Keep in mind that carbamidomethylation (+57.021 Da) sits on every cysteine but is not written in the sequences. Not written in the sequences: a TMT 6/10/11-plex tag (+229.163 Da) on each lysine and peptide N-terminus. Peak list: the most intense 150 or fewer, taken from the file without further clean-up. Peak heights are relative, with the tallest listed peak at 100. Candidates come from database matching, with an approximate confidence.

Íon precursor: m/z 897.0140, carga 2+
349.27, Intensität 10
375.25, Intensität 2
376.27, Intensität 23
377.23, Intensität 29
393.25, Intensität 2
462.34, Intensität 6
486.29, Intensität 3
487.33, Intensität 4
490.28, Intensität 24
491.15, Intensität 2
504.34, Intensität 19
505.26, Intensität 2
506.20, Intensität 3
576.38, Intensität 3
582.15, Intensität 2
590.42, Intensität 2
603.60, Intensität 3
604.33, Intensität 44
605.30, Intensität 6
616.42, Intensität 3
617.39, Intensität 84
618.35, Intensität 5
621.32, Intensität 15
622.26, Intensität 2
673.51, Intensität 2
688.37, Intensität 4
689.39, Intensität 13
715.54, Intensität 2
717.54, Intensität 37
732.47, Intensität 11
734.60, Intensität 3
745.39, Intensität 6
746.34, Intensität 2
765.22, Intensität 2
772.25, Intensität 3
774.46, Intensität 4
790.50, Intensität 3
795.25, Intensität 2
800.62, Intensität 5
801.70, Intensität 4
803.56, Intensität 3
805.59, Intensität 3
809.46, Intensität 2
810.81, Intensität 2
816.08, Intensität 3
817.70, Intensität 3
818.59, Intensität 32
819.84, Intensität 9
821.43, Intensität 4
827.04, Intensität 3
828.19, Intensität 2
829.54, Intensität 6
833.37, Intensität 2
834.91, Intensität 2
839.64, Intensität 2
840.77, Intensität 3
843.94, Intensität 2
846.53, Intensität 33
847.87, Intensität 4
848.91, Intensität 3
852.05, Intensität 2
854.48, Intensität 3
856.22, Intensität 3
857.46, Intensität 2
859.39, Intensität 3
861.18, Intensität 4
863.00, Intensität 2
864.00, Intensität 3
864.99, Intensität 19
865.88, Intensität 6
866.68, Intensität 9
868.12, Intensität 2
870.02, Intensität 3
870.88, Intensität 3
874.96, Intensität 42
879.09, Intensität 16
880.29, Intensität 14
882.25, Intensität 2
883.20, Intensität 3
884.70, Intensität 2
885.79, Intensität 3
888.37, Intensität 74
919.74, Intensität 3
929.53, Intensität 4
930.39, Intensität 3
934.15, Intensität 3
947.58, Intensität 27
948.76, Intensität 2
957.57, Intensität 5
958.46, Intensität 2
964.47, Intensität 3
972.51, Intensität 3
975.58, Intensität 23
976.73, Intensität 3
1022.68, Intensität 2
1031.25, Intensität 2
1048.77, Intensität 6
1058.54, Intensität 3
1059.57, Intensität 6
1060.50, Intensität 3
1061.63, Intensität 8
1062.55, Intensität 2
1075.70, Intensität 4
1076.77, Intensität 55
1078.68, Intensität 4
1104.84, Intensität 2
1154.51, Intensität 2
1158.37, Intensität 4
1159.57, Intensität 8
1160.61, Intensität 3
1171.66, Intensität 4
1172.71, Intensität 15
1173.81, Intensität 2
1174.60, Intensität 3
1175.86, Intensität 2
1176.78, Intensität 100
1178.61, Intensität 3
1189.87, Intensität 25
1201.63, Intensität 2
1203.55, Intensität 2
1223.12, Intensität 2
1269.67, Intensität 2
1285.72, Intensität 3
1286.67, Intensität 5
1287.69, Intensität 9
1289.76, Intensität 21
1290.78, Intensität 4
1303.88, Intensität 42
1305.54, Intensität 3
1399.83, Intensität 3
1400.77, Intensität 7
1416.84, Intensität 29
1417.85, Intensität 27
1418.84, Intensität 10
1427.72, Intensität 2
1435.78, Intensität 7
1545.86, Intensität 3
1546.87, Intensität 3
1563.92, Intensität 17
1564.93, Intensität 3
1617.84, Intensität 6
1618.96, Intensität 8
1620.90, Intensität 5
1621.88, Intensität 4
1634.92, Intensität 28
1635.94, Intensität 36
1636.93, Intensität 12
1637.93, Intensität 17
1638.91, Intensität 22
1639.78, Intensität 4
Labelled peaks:
| m/z | ion |
|---|---|
| 349.27 | a1 |
| 376.27 | y1 |
| 377.23 | b1 |
| 462.34 | a2 |
| 487.33 | y2-NH3 |
| 490.28 | b2 |
| 491.15 | b2+i |
| 504.34 | y2 |
| 505.26 | y2+i |
| 576.38 | a3 |
| 604.33 | b3 |
| 605.30 | b3+i |
| 617.39 | y3 |
| 618.35 | y3+i |
| 689.39 | a4 |
| 717.54 | b4 |
| 732.47 | y4 |
| 800.62 | b5-H2O |
| 818.59 | b5 |
| 829.54 | y5-NH3 |
| 846.53 | y5 |
| 888.37 | precursor-H2O(2+) |
| 929.53 | b6-H2O |
| 947.58 | b6 |
| 948.76 | b6+i |
| 957.57 | y6-H2O |
| 975.58 | y6 |
| 976.73 | y6+i |
| 1061.63 | b7 |
| 1062.55 | b7+i |
| 1076.77 | y7 |
| 1159.57 | b8-NH3 |
| 1160.61 | b8-NH3+i |
| 1171.66 | y8-H2O |
| 1172.71 | y8-NH3 |
| 1173.81 | y8-NH3+i |
| 1176.78 | b8 |
| 1189.87 | y8 |
| 1285.72 | y9-H2O |
| 1289.76 | b9 |
| 1290.78 | b9+i |
| 1303.88 | y9 |
| 1400.77 | b10-NH3 |
| 1416.84 | y10 |
Best hit: FLNLTENDIQK
Conf.: 0.99
Runners-up: -
Elemental formula: C75[13C]8H135N17[15N]2O24
Calculated monoisotopic mass: 1792.0136 Da
Backbone bonds with an ion: 10 of 10
Species: Homo sapiens
Precursor neutral mass: 1792.013 Da

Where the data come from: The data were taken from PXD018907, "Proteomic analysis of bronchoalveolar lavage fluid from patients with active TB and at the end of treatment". Sample from Homo sapiens. BALF supernatant filtered, concentrated, albumin/IgG depleted, acetone precipitated, FASP trypsin digestion, TMT 10-plex labelling, pooled, C18 StageTip high-pH fractionation (10 fractions); nanoLC C18, Orbitrap Fusion Lumos, positive DDA SPS-MS3. The sample: material: bronchoalveolar lavage fluid supernatant; mixed groups: active TB pretreatment and end of treatment in one TMT set; extract: albumin and IgG depleted, C18 StageTip fractionated peptides; fraction: fraction 6. The digest was prepared with trypsin. Data were collected with CID fragmentation on Orbitrap Fusion Lumos. The fragment scans are low resolution (about ±0.5 m/z).